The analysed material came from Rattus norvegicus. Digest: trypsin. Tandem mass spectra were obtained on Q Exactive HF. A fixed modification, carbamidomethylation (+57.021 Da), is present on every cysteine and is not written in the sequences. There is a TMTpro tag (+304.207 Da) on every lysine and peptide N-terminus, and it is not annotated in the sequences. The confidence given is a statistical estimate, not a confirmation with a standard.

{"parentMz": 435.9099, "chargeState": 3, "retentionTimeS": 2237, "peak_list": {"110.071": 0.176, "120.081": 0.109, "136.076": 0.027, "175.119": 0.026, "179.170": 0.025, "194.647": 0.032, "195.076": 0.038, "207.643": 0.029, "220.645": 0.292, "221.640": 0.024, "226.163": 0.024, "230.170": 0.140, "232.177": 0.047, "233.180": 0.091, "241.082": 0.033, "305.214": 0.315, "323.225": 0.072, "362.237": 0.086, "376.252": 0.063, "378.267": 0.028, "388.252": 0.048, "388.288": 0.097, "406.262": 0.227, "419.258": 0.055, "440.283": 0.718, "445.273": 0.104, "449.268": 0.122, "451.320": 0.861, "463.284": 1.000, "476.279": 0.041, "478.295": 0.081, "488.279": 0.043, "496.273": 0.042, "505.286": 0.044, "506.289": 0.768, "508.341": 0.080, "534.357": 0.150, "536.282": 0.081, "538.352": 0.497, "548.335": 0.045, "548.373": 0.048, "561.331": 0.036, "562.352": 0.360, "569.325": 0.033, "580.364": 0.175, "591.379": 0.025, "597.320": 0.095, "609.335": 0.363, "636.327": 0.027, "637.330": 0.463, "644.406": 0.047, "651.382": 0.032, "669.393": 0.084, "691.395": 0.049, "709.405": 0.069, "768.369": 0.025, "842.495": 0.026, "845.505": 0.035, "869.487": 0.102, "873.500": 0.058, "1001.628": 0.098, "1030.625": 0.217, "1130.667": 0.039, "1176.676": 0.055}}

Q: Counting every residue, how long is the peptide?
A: Residues: 7.

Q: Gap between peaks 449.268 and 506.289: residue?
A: The gap amounts to 57.021; the matching residue is glycine (G) at residue mass 57.021.

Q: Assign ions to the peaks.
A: 451.320 [y1 +K] | 226.163 [y1++] | 538.352 [y2 +S] | 669.393 [y3 +M] | 362.237 [b1 +G] | 449.268 [b2 +S] | 506.289 [b3 +G] | 637.330 [b4 +M] | 768.369 [b5 +M] | 651.382 [y3-H2O] | 488.279 [b3-H2O] | 478.295 [a3] | 609.335 [a4] | 305.214 [intact tag]

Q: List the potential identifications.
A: GSGMMSK, 99%